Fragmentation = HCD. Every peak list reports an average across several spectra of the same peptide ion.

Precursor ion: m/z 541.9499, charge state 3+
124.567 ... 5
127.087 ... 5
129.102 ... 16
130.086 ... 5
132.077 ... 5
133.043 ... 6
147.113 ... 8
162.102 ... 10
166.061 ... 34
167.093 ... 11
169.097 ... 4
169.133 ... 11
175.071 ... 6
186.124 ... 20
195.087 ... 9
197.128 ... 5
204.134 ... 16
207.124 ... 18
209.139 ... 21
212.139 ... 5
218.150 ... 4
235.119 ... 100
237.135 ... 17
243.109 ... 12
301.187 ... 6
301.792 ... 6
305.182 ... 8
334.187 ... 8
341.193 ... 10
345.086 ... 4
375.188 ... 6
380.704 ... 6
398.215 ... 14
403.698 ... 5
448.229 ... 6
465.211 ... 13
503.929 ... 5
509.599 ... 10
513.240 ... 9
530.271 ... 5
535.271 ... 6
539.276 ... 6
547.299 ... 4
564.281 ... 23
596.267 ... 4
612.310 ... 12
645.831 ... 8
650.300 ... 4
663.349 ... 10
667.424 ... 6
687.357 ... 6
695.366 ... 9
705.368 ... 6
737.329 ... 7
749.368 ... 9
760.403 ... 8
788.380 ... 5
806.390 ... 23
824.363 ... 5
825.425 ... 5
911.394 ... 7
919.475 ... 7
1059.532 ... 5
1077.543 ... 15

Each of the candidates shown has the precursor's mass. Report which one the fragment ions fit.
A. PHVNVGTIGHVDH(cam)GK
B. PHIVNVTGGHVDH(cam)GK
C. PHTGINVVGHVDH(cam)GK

It is A, PHVNVGTIGHVDH(cam)GK. Matches (b and y ions) = 19 for A, 11 for B and 11 for C.

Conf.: very likely
Assignments:
- y(1), 147.113
- y(2), 204.134
- y(3), 398.215
- y(4), 513.240
- y(5), 612.310
- y(6), 749.368
- y(6) 2+, 375.188
- y(7), 806.390
- y(7) 2+, 403.698
- y(8), 919.475
- y(10), 1077.543
- y(10) 2+, 539.276
- y(12) 2+, 645.831
- y(13) 2+, 695.366
- y(14) 3+, 509.599
- b(2), 235.119
- b(3), 334.187
- b(4), 448.229
- b(5), 547.299
- b(7), 705.368
- y(1)-H2O, 129.102
- y(1)-NH3, 130.086
- y(2)-H2O, 186.124
- y(7)-H2O, 788.380
- y(10)-H2O, 1059.532
- b(5)-NH3, 530.271
- b(7)-H2O, 687.357
- a(2), 207.124
- int. GH-CO, 167.093
- int. GH, 195.087
- int. HV-CO, 209.139
- int. HV, 237.135